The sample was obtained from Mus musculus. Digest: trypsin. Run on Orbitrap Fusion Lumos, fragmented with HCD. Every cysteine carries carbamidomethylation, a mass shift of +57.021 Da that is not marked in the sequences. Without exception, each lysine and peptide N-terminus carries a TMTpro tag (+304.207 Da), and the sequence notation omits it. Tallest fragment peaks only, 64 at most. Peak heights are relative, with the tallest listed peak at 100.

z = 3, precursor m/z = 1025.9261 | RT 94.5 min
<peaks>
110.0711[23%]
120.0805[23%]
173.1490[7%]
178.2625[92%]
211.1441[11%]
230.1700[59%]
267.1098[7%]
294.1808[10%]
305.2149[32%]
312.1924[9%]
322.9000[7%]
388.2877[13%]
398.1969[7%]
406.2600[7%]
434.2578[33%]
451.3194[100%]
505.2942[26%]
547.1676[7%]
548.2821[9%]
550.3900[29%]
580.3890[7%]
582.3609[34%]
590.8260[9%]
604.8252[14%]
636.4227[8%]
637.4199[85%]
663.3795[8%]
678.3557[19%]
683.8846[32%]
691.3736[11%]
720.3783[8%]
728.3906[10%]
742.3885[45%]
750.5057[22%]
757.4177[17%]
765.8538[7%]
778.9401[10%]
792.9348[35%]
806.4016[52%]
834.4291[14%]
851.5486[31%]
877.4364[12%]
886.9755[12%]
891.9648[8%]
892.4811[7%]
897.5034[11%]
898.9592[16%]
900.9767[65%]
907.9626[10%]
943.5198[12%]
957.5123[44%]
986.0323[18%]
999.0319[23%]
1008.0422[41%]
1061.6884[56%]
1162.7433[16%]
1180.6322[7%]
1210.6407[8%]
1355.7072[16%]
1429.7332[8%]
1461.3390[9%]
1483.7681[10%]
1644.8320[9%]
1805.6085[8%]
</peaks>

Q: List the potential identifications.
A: {"EAWDAGKFASEITPITISVK": "99%"}

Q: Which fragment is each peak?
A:
451.32: y1
637.42: y3
900.98: b11++
1061.69: y7
806.40: b4
957.51: b12++
1008.04: b13++
792.93: b9++
434.26: b1
305.21: cleaved tag
683.88: b7++
851.55: y5
550.39: y2
505.29: b2
999.03: b13-H2O++
120.08: immonium F
750.51: y4
757.42: b8++
1162.74: y8
877.44: b5
691.37: b3
211.14: int. PI
294.18: int. ITP-H2O
312.19: int. ITP
663.38: a3
891.96: b11-H2O++
406.26: a1